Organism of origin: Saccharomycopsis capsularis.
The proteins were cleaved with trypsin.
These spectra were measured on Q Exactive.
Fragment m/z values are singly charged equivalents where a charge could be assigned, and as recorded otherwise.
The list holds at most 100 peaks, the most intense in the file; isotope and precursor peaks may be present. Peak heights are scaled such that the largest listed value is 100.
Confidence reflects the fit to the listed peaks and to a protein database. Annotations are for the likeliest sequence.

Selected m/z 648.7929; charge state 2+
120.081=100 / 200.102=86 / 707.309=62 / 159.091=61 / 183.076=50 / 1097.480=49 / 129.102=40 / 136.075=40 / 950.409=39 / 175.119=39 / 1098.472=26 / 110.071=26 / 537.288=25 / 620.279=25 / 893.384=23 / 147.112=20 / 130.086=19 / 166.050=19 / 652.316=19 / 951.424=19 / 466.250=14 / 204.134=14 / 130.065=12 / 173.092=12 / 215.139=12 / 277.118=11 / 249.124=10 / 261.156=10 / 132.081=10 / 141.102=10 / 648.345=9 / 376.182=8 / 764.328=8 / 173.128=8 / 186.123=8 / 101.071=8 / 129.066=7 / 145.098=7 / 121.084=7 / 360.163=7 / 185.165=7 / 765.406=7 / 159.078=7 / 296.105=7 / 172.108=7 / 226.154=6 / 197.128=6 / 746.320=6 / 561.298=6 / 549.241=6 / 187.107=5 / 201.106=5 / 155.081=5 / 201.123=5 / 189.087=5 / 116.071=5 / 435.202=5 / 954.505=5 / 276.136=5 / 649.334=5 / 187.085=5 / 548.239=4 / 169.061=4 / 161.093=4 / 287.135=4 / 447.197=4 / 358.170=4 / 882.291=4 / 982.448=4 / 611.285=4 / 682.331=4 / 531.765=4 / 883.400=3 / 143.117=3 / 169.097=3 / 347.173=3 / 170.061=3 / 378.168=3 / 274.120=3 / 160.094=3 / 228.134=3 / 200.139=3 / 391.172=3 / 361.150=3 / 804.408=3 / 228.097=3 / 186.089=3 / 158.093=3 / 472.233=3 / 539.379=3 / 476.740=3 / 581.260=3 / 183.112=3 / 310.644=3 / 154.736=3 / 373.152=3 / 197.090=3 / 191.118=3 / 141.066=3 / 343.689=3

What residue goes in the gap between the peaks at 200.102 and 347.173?
It works out to 147.071, which fits phenylalanine (F) (residue mass 147.068).

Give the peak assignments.
175.119 y1, 435.202 y3, 549.241 y4, 620.279 y5, 310.644 y5^2, 707.309 y6, 893.384 y7, 447.197 y7^2, 950.409 y8, 1097.480 y9, 200.102 b2, 347.173 b3, 158.093 y1-NH3, 287.135 y2-NH3, 183.076 b2-NH3, 172.108 a2, 274.120 WS internal, 276.136 QF internal, 391.172 FGW internal, 101.071 Imm-Q, 120.081 Imm-F, 159.091 Imm-W, 121.084 Imm-F+i, 160.094 Imm-W+i, 201.106 b2+i

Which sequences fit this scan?
AQFGWSANMER (99%)

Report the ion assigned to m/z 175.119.
The annotation at m/z 175.119 is y1, which stands for the last residue (R), charge 1+.

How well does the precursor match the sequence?
Expected m/z 648.7931; deviation -0.4 ppm.

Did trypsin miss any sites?
None were missed.

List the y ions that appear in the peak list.
y1, y3, y4, y5, y6, y7, y8 and y9.